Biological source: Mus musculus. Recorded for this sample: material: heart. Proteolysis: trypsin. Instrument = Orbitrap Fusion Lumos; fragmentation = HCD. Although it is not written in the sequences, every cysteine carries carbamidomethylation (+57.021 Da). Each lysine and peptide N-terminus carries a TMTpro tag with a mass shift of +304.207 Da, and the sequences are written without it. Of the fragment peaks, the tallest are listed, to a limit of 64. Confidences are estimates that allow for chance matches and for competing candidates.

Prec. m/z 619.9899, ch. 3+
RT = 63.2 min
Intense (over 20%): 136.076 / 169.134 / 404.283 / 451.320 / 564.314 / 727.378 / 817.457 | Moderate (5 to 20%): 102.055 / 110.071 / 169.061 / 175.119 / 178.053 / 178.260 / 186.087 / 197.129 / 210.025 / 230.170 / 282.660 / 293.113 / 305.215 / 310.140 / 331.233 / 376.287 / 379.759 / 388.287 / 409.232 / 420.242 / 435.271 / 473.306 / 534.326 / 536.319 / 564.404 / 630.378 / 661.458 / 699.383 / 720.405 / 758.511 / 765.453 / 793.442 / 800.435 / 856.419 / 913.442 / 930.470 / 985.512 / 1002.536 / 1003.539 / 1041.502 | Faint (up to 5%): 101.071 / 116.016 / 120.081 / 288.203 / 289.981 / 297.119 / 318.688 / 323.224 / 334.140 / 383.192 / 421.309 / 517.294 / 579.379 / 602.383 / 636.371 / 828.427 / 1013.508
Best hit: VCYEGQPVGEFIR
Assignment confidence: firm
Modifications: only the fixed ones
Formula: C77[13C]7H129N19[15N]2O24S
Calculated mass: 1856.9416 Da
Share of listed intensity explained: 68%
Cleavages seen: 11 of 12
Source protein: Glycerol-3-phosphate dehydrogenase [NAD(+)], cytoplasmic (Gpd1, P13707)
Residues: 328-340
Protein's organism: Mus musculus
Peak assignments: 175.119 (y1) | 288.203 (y2) | 435.271 (y3) | 282.660 (y4^2) | 720.405 (y6) | 817.457 (y7) | 409.232 (y7^2) | 1002.536 (y9) | 404.283 (b1) | 564.314 (b2) | 727.378 (b3) | 856.419 (b4) | 913.442 (b5) | 1041.502 (b6) | 800.435 (y7-17) | 985.512 (y9-17) | 376.287 (a1) | 536.319 (a2) | 699.383 (a3) | 828.427 (a4) | 1013.508 (a6) | 169.134 (int. PV-28) | 186.087 (int. GQ) | 197.129 (int. PV) | 293.113 (int. YE) | 334.140 (int. GEF) | 383.192 (int. PVGE) | 101.071 (imm(Q)) | 102.055 (imm(E)) | 120.081 (imm(F)) | 136.076 (imm(Y)) | 305.215 (tag ion) | 1003.539 (y9 isotope)
Probable second peptide in the scan: DPIYPPDPPIK (3+), giving 451.320 (y1) | 517.294 (b2) | 564.404 (y2) | 630.378 (b3) | 661.458 (y3) | 758.511 (y4) | 793.442 (b4)